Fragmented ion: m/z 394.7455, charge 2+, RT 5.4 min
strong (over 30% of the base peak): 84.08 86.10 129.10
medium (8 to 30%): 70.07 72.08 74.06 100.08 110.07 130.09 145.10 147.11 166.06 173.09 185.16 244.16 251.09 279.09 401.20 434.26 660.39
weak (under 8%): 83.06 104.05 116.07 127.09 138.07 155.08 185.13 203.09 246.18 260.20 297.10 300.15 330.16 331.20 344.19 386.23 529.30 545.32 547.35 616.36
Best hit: KTDLAIK
Match probability: 95%
PTMs: none | Calculated mass: 787.4804 Da | Precursor mass error: -4.9 ppm | Intensity explained: 55% | Bond coverage: 3 of 6 | From protein: Uncharacterized protein (NITMOv2_3620, A0A0K2GHC3) | Species: Nitrospira moscoviensis | Measured neutral mass: 787.476 Da
Fragment assignments:
74.06: T immonium
84.08: K-NH3 immonium
86.10: L/I immonium
129.10: y1-H2O
130.09: y1-NH3
147.11: y1
260.20: y2
300.15: DLA internal
330.16: TDL internal
386.23: precursor-NH3 2+
401.20: TDLA internal
529.30: b5
660.39: y6

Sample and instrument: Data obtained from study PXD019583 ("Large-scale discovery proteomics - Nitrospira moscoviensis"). Species of origin: Nitrospira moscoviensis. Recorded for this sample: run type: fraction series; strain: M-1; genome: NZ_CP011801.1; material: cells; medium: NOB mineral salts medium with nitrite; setting: membrane bioreactor, steady state; extract: soluble protein fraction, high pH reversed-phase fractionated; fraction: high pH fraction 2. Digestion of the proteins employed trypsin. Analysis was carried out on Q Exactive.